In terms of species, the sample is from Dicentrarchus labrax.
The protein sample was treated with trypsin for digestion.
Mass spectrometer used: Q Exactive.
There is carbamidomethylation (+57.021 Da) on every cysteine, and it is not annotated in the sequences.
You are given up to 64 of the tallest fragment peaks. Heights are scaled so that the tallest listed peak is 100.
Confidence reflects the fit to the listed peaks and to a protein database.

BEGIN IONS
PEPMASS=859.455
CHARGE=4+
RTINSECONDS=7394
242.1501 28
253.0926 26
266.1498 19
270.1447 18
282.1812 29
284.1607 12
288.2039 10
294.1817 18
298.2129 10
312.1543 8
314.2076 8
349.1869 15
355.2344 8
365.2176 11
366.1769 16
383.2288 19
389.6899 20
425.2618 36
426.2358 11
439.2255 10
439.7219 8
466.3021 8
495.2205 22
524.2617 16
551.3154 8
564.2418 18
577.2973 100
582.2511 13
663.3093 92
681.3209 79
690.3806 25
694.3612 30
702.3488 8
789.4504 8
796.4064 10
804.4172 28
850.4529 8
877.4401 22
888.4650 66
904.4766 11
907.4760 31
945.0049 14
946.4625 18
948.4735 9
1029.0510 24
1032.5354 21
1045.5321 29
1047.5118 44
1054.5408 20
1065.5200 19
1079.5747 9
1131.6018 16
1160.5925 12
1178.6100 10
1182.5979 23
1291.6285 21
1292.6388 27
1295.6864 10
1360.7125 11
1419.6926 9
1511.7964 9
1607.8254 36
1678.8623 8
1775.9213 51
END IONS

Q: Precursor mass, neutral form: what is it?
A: M = (m/z − 1.00728) × 4 = 3433.791 Da.

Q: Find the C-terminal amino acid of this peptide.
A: R, arginine.

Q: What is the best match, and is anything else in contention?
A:
  DHLESVPVSTIVTPALPAPTNLQFGGVGPDHIR (very high)

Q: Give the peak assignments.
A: y2+ (288.2039); y3+ (425.2618); y6+ (694.3612); y8+ (850.4529); y9+ (907.4760); y10+ (1054.5408); y11+ (1182.5979); y12+ (1295.6864); y15+ (1607.8254); y15++ (804.4172); y16+ (1678.8623); y17+ (1775.9213); y17++ (888.4650); y18++ (945.0049); y20++ (1029.0510); y21++ (1079.5747); b2+ (253.0926); b3+ (366.1769); b4+ (495.2205); b5+ (582.2511); b6+ (681.3209); b7++ (389.6899); b8+ (877.4401); b8++ (439.2255); b10+ (1065.5200); b11+ (1178.6100); b5-H2O+ (564.2418); b6-H2O+ (663.3093); b9-H2O+ (946.4625); b10-H2O+ (1047.5118); b10-H2O++ (524.2617); b11-H2O+ (1160.5925); b13-H2O+ (1360.7125); internal-LQ (242.1501); internal-PAP (266.1498); internal-TPA (270.1447); internal-PAL (282.1812); internal-SVP (284.1607); internal-TIV (314.2076); internal-SVPV (383.2288); internal-PTNL (426.2358)

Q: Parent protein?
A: Fibronectin (fn1b, A0A8C4HY70), residues 1241 to 1273.